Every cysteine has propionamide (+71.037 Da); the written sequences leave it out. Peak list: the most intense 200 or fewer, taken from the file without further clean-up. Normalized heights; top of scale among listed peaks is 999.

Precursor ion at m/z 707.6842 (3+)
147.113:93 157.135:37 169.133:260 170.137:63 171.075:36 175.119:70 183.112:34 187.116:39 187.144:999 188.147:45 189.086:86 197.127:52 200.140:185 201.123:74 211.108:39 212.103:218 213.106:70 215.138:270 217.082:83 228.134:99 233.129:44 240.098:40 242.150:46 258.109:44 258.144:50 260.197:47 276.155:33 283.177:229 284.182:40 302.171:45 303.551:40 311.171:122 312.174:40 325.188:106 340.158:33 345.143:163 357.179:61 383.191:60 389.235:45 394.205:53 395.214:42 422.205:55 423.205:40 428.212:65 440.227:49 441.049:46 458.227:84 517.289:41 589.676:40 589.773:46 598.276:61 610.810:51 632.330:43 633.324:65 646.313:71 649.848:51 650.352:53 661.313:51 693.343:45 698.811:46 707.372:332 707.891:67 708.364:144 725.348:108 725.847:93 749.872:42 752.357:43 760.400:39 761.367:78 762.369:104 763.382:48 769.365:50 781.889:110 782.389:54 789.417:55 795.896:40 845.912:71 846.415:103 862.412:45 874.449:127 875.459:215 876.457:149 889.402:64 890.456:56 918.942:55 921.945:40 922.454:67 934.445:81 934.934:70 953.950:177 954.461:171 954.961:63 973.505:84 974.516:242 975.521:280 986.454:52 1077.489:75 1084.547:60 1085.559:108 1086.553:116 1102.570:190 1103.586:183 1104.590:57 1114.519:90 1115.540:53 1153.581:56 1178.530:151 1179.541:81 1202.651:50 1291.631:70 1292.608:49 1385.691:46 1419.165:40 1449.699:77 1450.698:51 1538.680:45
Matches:
1. TLSEQLSAITSTHTM(ox)EVEK	0.99
Mods: oxidation on M15
Molecular formula: C88H149N23O35S
Theoretical neutral mass: 2120.0307 Da
Explained intensity: 32%
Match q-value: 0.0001
Residues whose order the peaks leave open: T1-L2, S7-A8, S11-T12, T14-V17
Interpreted peaks:
m/z 187.14: a(2)
m/z 215.14: b(2)
m/z 953.95: y(17)^2+
m/z 345.14: int(SEQ)
m/z 1178.53: y(10)
m/z 781.89: y(14)^2+
m/z 725.35: y(13)^2+
m/z 846.42: y(15)^2+ iso1
m/z 147.11: y(1)
m/z 725.85: y(13)^2+ iso1
m/z 458.23: int(LSEQ)
m/z 1179.54: y(10) iso1
m/z 1449.70: y(13)
m/z 1077.49: y(9)
m/z 845.91: y(15)^2+
m/z 646.31: y(11)^2+
m/z 1291.63: y(11)
m/z 889.40: y(7)
m/z 782.39: y(14)^2+ iso1
m/z 197.13: b(2)-18
m/z 1450.70: y(13) iso1
m/z 258.14: y(2)-18
m/z 1385.69: y(13)-64
m/z 589.77: y(10)^2+
m/z 302.17: b(3)
m/z 188.15: a(2) iso1
m/z 693.34: y(13)-64^2+
m/z 752.36: y(6)
m/z 276.16: y(2)
Likely co-fragmented peptide: GGPVQVLEDQELK/2 at m/z 706.37, with b(3) 212.10, y(2) 260.20, b(4) 311.17, y(6) 761.37, y(7) 874.45

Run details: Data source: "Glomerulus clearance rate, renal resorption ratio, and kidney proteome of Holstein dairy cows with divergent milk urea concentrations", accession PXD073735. The sample is from Bos taurus. Sample details: strain: German Holstein; material: kidney cortex and medulla; medium: total mixed ration, 15% crude protein. Cleavage enzyme: trypsin. Tandem mass spectra were obtained on Q Exactive HF.